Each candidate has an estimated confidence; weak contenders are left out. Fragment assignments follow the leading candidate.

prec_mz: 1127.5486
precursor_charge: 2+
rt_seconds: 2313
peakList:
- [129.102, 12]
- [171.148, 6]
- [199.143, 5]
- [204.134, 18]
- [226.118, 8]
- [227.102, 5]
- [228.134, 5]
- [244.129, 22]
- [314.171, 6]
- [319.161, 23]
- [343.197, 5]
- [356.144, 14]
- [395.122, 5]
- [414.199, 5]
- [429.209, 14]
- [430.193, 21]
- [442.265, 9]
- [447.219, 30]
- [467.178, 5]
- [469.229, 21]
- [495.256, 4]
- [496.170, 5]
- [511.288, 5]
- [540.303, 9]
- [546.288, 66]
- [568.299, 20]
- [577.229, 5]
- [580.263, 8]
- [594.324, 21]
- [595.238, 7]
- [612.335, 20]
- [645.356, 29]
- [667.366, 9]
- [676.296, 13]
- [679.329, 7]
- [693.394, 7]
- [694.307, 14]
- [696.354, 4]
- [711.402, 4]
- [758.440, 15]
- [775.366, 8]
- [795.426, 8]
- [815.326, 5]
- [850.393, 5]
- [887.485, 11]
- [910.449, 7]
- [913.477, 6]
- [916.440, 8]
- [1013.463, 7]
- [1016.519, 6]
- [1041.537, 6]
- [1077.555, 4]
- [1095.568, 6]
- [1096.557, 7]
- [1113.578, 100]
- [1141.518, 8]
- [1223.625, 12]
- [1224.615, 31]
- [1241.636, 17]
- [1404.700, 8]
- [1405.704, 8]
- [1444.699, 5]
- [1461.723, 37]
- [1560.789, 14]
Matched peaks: y2 (204.134); y3 (319.161); y4 (447.219); y5 (546.288); y6 (645.356); y7 (758.440); y8 (887.485); y9 (1016.519); y10 (1113.578); y11 (1241.636); y12 (1404.700); y13 (1461.723); y14 (1560.789); b2 (199.143); b3 (314.171); b4 (442.265); b6 (694.307); b8 (850.393); b9 (1013.463); b10 (1141.518); y1-H2O (129.102); y4-H2O (429.209); y4-NH3 (430.193); y10-H2O (1095.568); y10-NH3 (1096.557); y11-H2O (1223.625); y11-NH3 (1224.615); y13-NH3 (1444.699); b6-H2O (676.296); b7-H2O (775.366); a2 (171.148); internal QP (226.118); internal PE (227.102); internal VQ (228.134); internal DK (244.129); internal VDK (343.197); internal PEE (356.144); internal DKC[+47.9847] (395.122); internal PEEL (469.229); internal DKC[+47.9847]T (496.170); internal PEELV (568.299); internal PEELVV (667.366); y12 13C (1405.704)
Peptide call: VVDKC[+47.9847]TVGYQPEELVVQDGK
ID confidence: 80%
Competing matches: -
Measured neutral mass: 2253.083 Da

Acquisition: Species sampled: Prevotella intermedia ATCC 25611 = DSM 20706. Sample details: strain: ATCC 25611. Enzyme used for proteolysis: trypsin. Recorded on Orbitrap Fusion Lumos.